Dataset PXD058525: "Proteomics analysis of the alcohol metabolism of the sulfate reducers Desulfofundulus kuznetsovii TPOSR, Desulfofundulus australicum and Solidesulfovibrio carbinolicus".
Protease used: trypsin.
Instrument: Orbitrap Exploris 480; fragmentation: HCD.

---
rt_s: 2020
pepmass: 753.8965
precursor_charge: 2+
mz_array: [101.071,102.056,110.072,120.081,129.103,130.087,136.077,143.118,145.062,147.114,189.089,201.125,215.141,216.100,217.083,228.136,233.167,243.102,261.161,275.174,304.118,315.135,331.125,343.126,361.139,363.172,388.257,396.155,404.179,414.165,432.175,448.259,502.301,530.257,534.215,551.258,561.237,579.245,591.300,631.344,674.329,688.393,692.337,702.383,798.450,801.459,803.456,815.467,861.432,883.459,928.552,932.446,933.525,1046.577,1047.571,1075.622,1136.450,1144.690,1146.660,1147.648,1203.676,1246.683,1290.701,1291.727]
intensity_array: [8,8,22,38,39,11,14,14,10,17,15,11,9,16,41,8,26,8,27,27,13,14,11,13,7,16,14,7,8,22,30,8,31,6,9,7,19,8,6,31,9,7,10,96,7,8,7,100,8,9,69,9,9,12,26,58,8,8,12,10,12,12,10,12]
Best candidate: TDSGAFLLAENIGAK (secure, 99%)
Formula: C66H107N17O23
Mass error: +3.9 ppm
Share of listed intensity explained: 73%
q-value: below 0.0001
Protein match: Uridine kinase (C3Y92_01190, A0A4P6HHG7)
Observed mass: 1505.778 Da
Fragment annotation:
imm(E) 102.056
imm(F) 120.081
y1-H2O 129.103
y1-NH3 130.087
int. SG 145.062
y1 147.114
a2 189.089
y2-NH3 201.125
int. SGA 216.100
b2 217.083
int. NI 228.136
int. FL-CO 233.167
int. FL 261.161
y3 275.174
b3 304.118
int. DSGA 331.125
b4-H2O 343.126
b4 361.139
int. SGAF 363.172
y4 388.257
a5 404.179
b5-H2O 414.165
b5 432.175
y5 502.301
b6-H2O 561.237
b6 579.245
y6 631.344
y7 702.383
y8 815.467
y9 928.552
y10 1075.622
y11 1146.660
y12 1203.676